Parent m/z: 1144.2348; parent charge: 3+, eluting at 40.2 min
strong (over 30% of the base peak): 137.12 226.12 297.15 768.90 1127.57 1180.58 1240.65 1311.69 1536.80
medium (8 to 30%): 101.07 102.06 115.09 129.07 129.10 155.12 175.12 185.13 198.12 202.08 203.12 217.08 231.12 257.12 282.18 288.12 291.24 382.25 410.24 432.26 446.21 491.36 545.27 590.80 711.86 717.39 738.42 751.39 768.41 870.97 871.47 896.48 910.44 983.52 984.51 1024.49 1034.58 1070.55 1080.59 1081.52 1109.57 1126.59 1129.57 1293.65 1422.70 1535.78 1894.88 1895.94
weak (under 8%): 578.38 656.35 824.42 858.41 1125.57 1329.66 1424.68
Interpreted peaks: 101.07 = imm. Q, 102.06 = imm. E, 129.07 = AG internal, 137.12 = y1-H2O, 185.13 = AL internal, 198.12 = QP-CO internal, 202.08 = SN internal, 203.12 = a2, 217.08 = ES internal, 226.12 = QP internal, 231.12 = b2, 257.12 = AGQ internal, 288.12 = SEA internal, 291.24 = y2, 297.15 = PQA internal, 410.24 = PQAL internal, 446.21 = MSNL internal, 491.36 = y4, 545.27 = b5, 578.38 = y5, 590.80 = b11^2+, 656.35 = y13^2+, 711.86 = b13^2+, 738.42 = y6, 768.90 = y15^2+, 824.42 = y16-NH3^2+, 896.48 = y8, 910.44 = b8, 983.52 = y9, 1024.49 = b9, 1070.55 = y10, 1081.52 = b10, 1109.57 = y11-H2O, 1127.57 = y11, 1180.58 = b11, 1240.65 = y12, 1293.65 = b12, 1311.69 = y13, 1329.66 = y26^2+, 1422.70 = b13, 1536.80 = y15, 1894.88 = b18
Suggested sequence: VMSNLVEHNGVLESEAGQPQALGSSGTC[+57.0215]SSLK[+8.0142]K[+8.0142], firm
Molecular formula: C129[13C]12H236N38[15N]4O52S2; Calculated monoisotopic mass: 3429.6839 Da; Precursor error: -0.4 ppm; Matched intensity: 77%; Backbone bonds with an ion: 20 of 32; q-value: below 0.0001; Protein: Ribosomal RNA processing protein 1 homolog B (RRP1B, Q14684); Location: 601-633; Organism: Homo sapiens; Observed mass: 3429.683 Da; Residues whose order the peaks leave open: V1-M2, S3-L5, V6-E7, S14-Q18, P19-Q20, G26-T27, S30-L31

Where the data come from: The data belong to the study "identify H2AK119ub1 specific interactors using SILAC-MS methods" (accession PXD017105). The analysed material came from Homo sapiens. Conditions of this sample: strain: HEK293T; material: nuclear extract pull-down; extract: mononucleosome pull-down, in-gel digest; bait: H2AK119ub1 mononucleosome and unmodified H2A mononucleosome mixed. Proteins were cut into peptides with trypsin. Instrument: Q Exactive (fragmentation by HCD).